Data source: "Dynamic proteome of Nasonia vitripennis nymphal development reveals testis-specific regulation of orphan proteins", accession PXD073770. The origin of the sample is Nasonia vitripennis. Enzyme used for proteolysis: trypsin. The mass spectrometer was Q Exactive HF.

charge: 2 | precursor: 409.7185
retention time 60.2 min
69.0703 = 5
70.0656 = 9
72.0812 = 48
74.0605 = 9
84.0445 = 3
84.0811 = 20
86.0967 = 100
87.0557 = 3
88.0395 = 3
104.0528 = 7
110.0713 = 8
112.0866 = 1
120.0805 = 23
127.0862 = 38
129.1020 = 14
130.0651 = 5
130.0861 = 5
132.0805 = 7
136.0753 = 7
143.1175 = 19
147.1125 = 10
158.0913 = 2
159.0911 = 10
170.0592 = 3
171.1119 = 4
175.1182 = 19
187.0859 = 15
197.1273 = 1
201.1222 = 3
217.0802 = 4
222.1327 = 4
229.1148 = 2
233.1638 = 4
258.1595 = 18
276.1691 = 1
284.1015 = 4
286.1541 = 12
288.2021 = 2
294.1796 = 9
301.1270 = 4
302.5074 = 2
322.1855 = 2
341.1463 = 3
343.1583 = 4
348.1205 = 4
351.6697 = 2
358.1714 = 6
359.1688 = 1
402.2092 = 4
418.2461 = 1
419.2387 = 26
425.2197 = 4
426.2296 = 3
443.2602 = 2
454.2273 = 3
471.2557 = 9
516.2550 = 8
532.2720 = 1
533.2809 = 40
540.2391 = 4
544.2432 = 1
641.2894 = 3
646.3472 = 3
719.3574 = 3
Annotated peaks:
175.1182,y1 +R
288.2021,y2 +L
419.2387,y3 +M
533.2809,y5 +GG
286.1541,b2 +(+42.01)-RS
158.0913,y1-NH3
402.2092,y3-NH3
516.2550,y5-NH3
258.1595,a2
86.0967,immonium L/I
104.0528,immonium M
112.0866,immonium R-NH3
Best candidate: (+42.01)-RSGGMLR (probable, 90%)
Modifications: acetylation on the N-terminus
Theoretical neutral mass: 817.4229 Da
Protein: Uncharacterized protein (100122515, A0A7M7GCD8)
Protein positions: 2-8
Measured neutral mass: 817.422 Da